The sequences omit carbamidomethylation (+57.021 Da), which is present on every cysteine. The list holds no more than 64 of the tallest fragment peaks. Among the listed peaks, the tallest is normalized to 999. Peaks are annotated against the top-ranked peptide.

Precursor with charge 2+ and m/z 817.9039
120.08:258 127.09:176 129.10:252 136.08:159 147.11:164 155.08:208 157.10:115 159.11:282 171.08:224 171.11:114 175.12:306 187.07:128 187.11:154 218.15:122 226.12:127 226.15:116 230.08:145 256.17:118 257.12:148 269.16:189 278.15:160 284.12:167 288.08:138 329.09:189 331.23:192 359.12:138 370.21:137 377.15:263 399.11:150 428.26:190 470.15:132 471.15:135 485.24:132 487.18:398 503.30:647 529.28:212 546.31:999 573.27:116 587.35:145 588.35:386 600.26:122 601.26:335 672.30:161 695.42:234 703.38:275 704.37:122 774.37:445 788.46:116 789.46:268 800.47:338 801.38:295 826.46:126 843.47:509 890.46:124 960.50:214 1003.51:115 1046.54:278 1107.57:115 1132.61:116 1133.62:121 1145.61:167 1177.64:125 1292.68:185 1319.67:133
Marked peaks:
y1+	147.11
y2+	278.15
y4+	546.31
y7+	843.47
y8+	1003.51
b2+	157.10
b3+	256.17
b4+	370.21
b5+	485.24
y4-NH3+	529.28
y7-NH3+	826.46
a2+	129.10
internal NDF	377.15
immonium F	120.08
ID: VGVNDFCPTVPK[Carbamyl]MK (prob. 90%)
Modifications: carbamylation on K12
Molecular formula: C71H115N19O21S2
Theoretical neutral mass: 1633.7956 Da
Mass error: -1.5 ppm
Explained intensity: 26%
Backbone bonds with an ion: 9 of 13
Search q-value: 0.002
Protein's organism: Homo sapiens
Precursor neutral mass: 1633.793 Da

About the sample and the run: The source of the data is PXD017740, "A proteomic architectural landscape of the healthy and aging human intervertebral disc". Taxon: Homo sapiens. Experimental condition: material: intervertebral disc; extract: 4M guanidine hydrochloride extract, tryptic peptides; fraction: high pH reversed-phase fraction 2. The enzyme used for digestion was trypsin. Mass spectrometer: Orbitrap Fusion Lumos. Fragmentation method: HCD.